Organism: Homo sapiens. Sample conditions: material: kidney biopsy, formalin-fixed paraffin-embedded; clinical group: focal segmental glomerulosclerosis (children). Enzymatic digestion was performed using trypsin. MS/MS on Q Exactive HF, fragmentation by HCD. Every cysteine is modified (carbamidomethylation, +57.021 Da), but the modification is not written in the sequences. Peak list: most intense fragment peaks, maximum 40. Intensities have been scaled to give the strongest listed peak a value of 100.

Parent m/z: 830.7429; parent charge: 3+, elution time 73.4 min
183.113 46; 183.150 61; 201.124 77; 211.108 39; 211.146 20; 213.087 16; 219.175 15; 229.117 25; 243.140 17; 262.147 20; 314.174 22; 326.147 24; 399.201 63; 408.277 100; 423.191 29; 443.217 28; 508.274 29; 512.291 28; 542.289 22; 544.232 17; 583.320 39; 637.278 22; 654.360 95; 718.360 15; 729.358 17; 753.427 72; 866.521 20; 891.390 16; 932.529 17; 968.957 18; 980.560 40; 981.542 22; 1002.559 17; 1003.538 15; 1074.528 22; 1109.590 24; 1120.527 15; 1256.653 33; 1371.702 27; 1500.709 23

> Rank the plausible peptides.
EVDPIFGTMEDFENLVAAIHDK
Certainty: 99%

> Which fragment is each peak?
- 183.150: internal PI-CO
- 201.124: a2
- 211.108: b2-H2O
- 211.146: internal PI
- 213.087: internal DP
- 229.117: b2
- 399.201: y3
- 423.191: b4-H2O
- 512.291: y4
- 583.320: y5
- 654.360: y6
- 753.427: y7
- 866.521: y8
- 968.957: y17 2+
- 980.560: y9
- 1109.590: y10
- 1256.653: y11
- 1371.702: y12
- 1500.709: y13

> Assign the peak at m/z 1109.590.
Ion y10 is the peak at m/z 1109.590: the last 10 residues (ENLVAAIHDK), charge 1+.